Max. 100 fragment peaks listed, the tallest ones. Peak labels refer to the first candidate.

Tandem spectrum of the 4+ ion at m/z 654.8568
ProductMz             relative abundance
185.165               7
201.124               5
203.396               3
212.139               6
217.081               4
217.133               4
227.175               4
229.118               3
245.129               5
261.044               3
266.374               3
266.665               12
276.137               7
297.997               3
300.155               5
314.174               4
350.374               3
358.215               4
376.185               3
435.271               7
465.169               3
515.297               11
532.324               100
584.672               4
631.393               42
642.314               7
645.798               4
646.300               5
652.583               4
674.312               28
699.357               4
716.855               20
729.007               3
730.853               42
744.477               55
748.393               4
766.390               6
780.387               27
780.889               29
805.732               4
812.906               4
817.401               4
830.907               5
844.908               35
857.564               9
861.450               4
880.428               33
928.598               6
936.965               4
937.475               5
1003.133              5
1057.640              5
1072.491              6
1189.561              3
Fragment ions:
m/z 435.271: y3
m/z 532.324: y4
m/z 266.665: y4++
m/z 631.393: y5
m/z 744.477: y6
m/z 857.564: y7
m/z 928.598: y8
m/z 1057.640: y9
m/z 276.137: b2
m/z 645.798: b10++
m/z 674.312: b11++
m/z 730.853: b12++
m/z 780.387: b13++
m/z 844.908: b14++
m/z 880.428: b15++
m/z 936.965: b16++
m/z 515.297: y4-NH3
m/z 212.139: b2-CH4SO
m/z 201.124: internal VE-CO
m/z 217.133: internal PF-CO
m/z 227.175: internal IL
m/z 229.118: internal VE
m/z 245.129: internal PF
m/z 300.155: internal VEA
m/z 314.174: internal EAI
m/z 358.215: internal PFI
m/z 646.300: b10++ isotope
m/z 780.889: b13++ isotope
Proposed peptide: M(+15.99)KPQNLHFDYGLVEAILVPFIR
Confidence in the match: firm
Mods: oxidation on M1 | Precursor error: +1.8 ppm | Intensity explained: 80% | Bonds covered: 11 of 21 | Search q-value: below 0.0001 | Taxon: Chlorobaculum tepidum | Observed mass: 2615.398 Da | Residues whose order the peaks leave open: M1-K2, P3-Y10, F20-R22

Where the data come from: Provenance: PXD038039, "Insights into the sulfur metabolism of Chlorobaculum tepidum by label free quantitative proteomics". Species of origin: Chlorobaculum tepidum TLS. The sample: material: whole cell lysate; time: 20 hours post incubation. enzyme=trypsin. The fragments were produced by HCD.